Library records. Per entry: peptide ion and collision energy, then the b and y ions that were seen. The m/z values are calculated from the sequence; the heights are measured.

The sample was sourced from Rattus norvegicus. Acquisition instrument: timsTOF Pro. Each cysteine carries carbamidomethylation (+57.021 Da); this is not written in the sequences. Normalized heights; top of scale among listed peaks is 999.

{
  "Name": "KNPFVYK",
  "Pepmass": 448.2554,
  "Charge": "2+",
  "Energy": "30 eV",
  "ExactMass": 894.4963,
  "msms": [[310.176, 250, "y2"], [409.245, 257, "y3"], [487.266, 156, "b4"], [556.313, 503, "y4"], [586.335, 520, "b5"], [653.366, 999, "y5"], [749.398, 434, "b6"], [767.409, 201, "y6"]]
}

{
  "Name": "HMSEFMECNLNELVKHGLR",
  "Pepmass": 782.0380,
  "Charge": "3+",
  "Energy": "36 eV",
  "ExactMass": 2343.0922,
  "msms": [[269.107, 706, "b2"], [345.224, 826, "y3"], [476.290, 879, "y8++"], [763.290, 373, "b6"], [930.466, 746, "y15++"], [994.988, 999, "y16++"], [1038.504, 786, "y17++"], [1522.576, 133, "b12"]]
}

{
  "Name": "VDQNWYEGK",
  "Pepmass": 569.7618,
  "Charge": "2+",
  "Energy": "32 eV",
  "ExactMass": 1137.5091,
  "msms": [[333.177, 543, "y3"], [457.204, 683, "b4"], [496.240, 999, "y4"], [643.283, 850, "b5"], [682.320, 841, "y5"], [796.362, 447, "y6"], [924.421, 596, "y7"], [935.389, 79, "b7"], [1039.448, 543, "y8"]]
}

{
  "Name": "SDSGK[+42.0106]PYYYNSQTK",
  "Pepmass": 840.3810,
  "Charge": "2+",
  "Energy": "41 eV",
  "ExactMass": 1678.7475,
  "msms": [[248.160, 451, "y2"], [290.098, 321, "b3"], [347.120, 366, "b4"], [463.251, 337, "y4"], [517.225, 999, "b5"], [577.294, 296, "y5"], [614.278, 106, "b6"], [740.357, 272, "y6"], [777.341, 122, "b7"], [903.421, 569, "y7"], [940.405, 219, "b8"], [1066.484, 179, "y8"], [1103.468, 256, "b9"], [1163.537, 914, "y9"], [1390.664, 45, "y11"]]
}

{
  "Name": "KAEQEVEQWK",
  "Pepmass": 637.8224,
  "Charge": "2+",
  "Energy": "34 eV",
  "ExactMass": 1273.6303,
  "msms": [[457.241, 471, "b4"], [461.251, 898, "y3"], [586.283, 348, "b5"], [685.352, 270, "b6"], [689.362, 808, "y5"], [818.404, 999, "y6"], [942.453, 943, "b8"], [946.463, 696, "y7"], [1128.532, 763, "b9"], [1146.543, 247, "y9"]]
}

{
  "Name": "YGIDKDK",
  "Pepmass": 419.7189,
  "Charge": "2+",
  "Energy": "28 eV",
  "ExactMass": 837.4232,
  "msms": [[262.140, 454, "y2"], [390.235, 308, "y3"], [505.262, 712, "y4"], [577.298, 119, "b5"], [618.346, 643, "y5"], [675.367, 999, "y6"], [692.325, 101, "b6"]]
}

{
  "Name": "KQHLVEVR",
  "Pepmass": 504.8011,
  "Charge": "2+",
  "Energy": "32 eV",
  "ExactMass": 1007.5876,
  "msms": [[257.161, 152, "b2"], [274.187, 211, "y2"], [394.220, 123, "b3"], [403.230, 243, "y3"], [502.298, 621, "y4"], [507.304, 128, "b4"], [606.372, 216, "b5"], [615.382, 606, "y5"], [735.415, 108, "b6"], [752.441, 999, "y6"], [834.483, 54, "b7"], [880.500, 179, "y7"]]
}

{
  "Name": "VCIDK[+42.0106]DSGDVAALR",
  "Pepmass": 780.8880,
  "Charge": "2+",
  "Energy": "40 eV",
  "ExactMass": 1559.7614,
  "msms": [[260.106, 549, "b2"], [288.203, 814, "y2"], [359.240, 293, "y3"], [373.190, 442, "b3"], [430.277, 963, "y4"], [488.217, 285, "b4"], [529.346, 978, "y5"], [644.373, 500, "y6"], [658.323, 457, "b5"], [701.394, 557, "y7"], [773.350, 450, "b6"], [788.426, 414, "y8"], [860.382, 86, "b7"], [903.453, 999, "y9"], [917.403, 300, "b8"], [1032.430, 464, "b9"], [1073.559, 342, "y10"], [1131.499, 164, "b10"], [1188.585, 450, "y11"], [1301.670, 335, "y12"], [1461.700, 457, "y13"]]
}